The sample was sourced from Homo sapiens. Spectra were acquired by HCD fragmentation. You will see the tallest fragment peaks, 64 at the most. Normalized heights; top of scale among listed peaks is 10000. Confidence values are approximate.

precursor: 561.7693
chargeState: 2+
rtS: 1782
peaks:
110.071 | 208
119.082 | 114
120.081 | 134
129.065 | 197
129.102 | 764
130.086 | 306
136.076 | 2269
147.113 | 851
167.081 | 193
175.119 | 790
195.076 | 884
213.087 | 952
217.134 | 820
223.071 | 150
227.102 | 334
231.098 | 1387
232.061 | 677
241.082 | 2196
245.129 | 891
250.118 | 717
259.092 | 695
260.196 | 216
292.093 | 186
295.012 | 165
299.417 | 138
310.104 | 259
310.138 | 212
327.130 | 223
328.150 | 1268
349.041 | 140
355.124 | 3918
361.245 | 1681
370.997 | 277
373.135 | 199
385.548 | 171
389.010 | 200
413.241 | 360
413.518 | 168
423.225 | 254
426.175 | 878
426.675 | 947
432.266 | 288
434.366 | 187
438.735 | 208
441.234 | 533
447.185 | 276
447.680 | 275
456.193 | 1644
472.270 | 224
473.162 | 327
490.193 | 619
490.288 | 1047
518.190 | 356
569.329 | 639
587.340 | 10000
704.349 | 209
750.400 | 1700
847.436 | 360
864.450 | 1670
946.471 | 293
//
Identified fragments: 147.113 -> y1 +K | 260.196 -> y2 +L | 361.245 -> y3 +T | 490.288 -> y4 +E | 587.340 -> y5 +P | 750.400 -> y6 +Y | 864.450 -> y7 +N | 259.092 -> b2 +EE | 373.135 -> b3 +N | 129.102 -> y1-H2O | 130.086 -> y1-NH3 | 569.329 -> y5-H2O | 241.082 -> b2-H2O | 355.124 -> b3-H2O | 518.190 -> b4-H2O | 231.098 -> a2 | 227.102 -> PE internal | 310.138 -> PET-H2O internal | 328.150 -> PET internal | 441.234 -> PETL internal | 136.076 -> Imm-Y
Rank 1: EENYPETLK (99%)
Monoisotopic mass: 1121.5241 Da | Precursor error: -0.0 ppm | Explained intensity: 67% | Measured neutral mass: 1121.524 Da | Order taken from the database: none